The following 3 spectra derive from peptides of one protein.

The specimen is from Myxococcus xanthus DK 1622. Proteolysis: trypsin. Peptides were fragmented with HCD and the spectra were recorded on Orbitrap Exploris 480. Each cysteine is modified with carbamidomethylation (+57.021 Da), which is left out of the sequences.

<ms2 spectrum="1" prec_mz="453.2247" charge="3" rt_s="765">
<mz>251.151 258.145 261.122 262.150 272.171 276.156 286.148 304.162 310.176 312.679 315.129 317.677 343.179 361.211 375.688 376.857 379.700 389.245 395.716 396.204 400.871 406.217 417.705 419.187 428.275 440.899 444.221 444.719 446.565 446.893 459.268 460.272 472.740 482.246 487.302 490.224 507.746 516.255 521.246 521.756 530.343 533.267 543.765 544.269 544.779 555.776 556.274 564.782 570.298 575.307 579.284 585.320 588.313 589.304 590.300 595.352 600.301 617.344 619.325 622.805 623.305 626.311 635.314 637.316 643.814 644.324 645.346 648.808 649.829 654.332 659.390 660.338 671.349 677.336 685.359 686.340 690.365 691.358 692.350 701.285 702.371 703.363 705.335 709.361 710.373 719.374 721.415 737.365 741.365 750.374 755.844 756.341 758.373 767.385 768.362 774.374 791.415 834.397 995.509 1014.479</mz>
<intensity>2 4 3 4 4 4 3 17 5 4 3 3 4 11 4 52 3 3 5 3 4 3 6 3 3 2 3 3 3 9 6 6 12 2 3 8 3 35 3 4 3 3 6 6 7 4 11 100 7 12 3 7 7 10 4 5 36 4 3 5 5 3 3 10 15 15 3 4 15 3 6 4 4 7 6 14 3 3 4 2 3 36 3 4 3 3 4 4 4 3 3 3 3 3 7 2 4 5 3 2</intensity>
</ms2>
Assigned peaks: y_2+ 272.171, y_9+++ 376.857, y_6++ 379.700, y_3+ 428.275, y_7++ 472.740, y_8-NH3++ 507.746, y_8++ 516.255, y_9-H2O++ 555.776, y_9-NH3++ 556.274, y_9++ 564.782, y_10++ 600.301, y_11++ 643.814, y_5-NH3+ 654.332, int(PSWSNE) 701.285, y_6-NH3+ 741.365, y_8-NH3+ 1014.479
Rank 1: ASAPSWSNERPR
Assignment confidence: very strong

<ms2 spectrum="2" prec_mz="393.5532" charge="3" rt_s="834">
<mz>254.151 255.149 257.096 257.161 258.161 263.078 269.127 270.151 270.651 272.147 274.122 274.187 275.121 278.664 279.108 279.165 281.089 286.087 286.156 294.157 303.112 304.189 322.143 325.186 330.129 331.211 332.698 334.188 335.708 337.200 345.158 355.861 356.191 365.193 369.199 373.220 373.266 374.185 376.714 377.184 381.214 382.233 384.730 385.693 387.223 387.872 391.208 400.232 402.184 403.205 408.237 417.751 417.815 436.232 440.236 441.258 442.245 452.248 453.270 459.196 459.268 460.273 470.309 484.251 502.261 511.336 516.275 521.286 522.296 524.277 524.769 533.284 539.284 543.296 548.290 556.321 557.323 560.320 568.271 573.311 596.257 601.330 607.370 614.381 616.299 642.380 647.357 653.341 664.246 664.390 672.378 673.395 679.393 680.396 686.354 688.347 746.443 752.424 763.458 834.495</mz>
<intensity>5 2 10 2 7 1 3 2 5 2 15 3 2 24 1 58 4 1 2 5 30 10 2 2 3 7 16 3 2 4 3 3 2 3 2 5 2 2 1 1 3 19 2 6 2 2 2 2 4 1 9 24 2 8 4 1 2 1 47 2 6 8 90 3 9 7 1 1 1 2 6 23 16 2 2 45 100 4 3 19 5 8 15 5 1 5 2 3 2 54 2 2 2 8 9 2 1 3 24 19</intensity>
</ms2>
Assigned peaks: y_2-NH3+ 257.161, b_2+ 274.122, y_2+ 274.187, int(VGH) 294.157, int(CAA) 303.112, y_5++ 304.189, y_6++ 332.698, int(HPV) 334.188, b_3+ 345.158, y_10+++ 355.861, int(AVGH) 365.193, y_7++ 382.233, int(VGHP) 391.208, int(CAAV) 402.184, y_8++ 417.751, y_9++ 453.270, y_4+ 470.309, y_10-NH3++ 524.769, y_10++ 533.284, y_5+ 607.370, y_6-NH3+ 647.357, y_6+ 664.390, y_7+ 763.458, y_8+ 834.495
Rank 1: LCAAVGHPVVR
Assignment confidence: very strong

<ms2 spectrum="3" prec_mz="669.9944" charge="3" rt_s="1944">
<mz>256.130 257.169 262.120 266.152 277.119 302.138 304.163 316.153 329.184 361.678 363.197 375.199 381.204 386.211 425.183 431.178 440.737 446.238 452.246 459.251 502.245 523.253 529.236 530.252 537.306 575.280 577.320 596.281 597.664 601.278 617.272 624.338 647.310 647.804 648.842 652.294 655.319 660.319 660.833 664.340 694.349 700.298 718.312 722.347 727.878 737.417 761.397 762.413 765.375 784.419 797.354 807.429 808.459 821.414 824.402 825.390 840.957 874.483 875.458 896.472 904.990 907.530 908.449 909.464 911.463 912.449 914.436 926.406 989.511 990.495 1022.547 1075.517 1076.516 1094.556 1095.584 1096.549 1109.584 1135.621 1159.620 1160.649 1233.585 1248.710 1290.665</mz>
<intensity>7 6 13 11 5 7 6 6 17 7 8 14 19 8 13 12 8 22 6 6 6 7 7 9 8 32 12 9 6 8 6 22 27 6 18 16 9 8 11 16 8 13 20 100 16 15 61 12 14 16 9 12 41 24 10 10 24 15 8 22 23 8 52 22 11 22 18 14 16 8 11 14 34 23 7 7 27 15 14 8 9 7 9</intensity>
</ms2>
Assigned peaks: y_2+ 304.163, y_6++ 361.678, y_3+ 375.199, y_4+ 446.238, y_5+ 575.280, b_7-H2O+ 700.298, b_7+ 718.312, y_6+ 722.347, b_8-H2O+ 797.354, y_7+ 821.414, y_8+ 908.449, b_9+ 914.436, y_9-H2O+ 989.511, y_9-NH3+ 990.495, y_10+ 1094.556, y_12+ 1290.665
Rank 1: LEDGMATPVSVSVFEAAER
Assignment confidence: very strong

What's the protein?
Pseudouridine synthase (rluB, Q1D5Q2).

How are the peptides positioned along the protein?
LEDGMATPVSVSVFEAAER (158-176), LCAAVGHPVVR (195-205), ASAPSWSNERPR (719-730).

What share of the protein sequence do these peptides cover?
Residue count: 42 covered of 745 total (6%).